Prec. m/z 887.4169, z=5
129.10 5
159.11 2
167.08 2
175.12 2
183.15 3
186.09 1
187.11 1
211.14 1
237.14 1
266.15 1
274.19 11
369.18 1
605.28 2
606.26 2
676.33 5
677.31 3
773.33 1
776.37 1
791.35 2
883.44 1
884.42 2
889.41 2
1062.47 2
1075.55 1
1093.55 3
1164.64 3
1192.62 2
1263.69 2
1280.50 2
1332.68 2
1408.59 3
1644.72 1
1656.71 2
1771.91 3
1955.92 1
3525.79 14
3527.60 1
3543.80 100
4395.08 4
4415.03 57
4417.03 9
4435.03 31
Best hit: QQTQHAVEGDCDIHVLKQDGQFSVLFTKCDSSPDSAEDVR - low, 60%
Observed mass: 4432.048 Da
Fragment assignments: {"175.12": "y1", "274.19": "y2", "605.28": "b5-H2O", "606.26": "b5-NH3", "676.33": "y6", "773.33": "b14-NH3++", "776.37": "b7-NH3", "791.35": "y7", "1062.47": "y10", "1280.50": "y12", "1408.59": "y13", "1644.72": "b15-NH3", "1656.71": "y15", "1955.92": "y18", "3527.60": "b32-H2O"}

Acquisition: Sample details: strain: Vero; material: cell culture supernatant; extract: SP3 bead-based trypsin digest. The digestion used trypsin. Acquisition instrument: Q Exactive.